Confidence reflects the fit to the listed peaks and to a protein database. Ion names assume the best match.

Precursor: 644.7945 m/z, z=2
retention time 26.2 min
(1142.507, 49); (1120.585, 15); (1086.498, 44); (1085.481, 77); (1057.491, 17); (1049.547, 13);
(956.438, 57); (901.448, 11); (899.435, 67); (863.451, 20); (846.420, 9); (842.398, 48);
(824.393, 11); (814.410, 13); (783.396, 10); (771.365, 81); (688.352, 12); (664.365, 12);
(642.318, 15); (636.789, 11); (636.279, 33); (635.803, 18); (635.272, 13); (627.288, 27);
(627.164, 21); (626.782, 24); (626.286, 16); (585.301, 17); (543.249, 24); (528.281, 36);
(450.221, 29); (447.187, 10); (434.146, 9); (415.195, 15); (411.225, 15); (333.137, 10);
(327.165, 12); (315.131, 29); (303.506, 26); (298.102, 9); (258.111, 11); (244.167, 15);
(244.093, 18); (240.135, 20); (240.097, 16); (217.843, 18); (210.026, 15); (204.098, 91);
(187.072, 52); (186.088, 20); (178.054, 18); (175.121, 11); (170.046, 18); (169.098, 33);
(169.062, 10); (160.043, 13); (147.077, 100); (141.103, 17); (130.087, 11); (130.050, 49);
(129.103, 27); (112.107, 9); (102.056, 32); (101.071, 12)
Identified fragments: y1 = 147.077, y2 = 204.098, y3 = 333.137, y4 = 447.187, b3 = 415.195, b4 = 528.281, b5 = 585.301, b6 = 642.318, b7 = 771.365, b8 = 842.398, b9 = 956.438, b10 = 1085.481, b10 2+ = 543.249, b11 = 1142.507, y1-NH3 = 130.050, y2-H2O = 186.088, y2-NH3 = 187.072, y3-H2O = 315.131, b8-H2O = 824.393, a8 = 814.410, a10 = 1057.491, precursor-NH3 2+ = 636.279, internal GEA-H2O = 240.097, internal NE = 244.093, internal GEA = 258.111, imm. Q = 101.071, imm. E = 102.056
Ranking:
- REELGGEANEGQ 99%
Molecular formula: C50H81N17O23 | Calculated mass: 1287.5691 Da | Explained intensity: 58% | Bond coverage: 9 of 11 | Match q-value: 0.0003 | Protein: Large ribosomal subunit protein uL16 (rplP, A0ABT6T994) | Residues: 134-145

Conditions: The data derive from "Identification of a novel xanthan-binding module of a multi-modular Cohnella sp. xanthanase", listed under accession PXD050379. Source organism: Cohnella sp. Conditions of this sample: strain: 56 VKM B-36720; genome: JAZDQE000000000; material: culture supernatant (secretome); extract: in-gel tryptic digest. Proteins were subjected to digestion with trypsin. The instrument was Q Exactive HF, and the fragmentation method was HCD.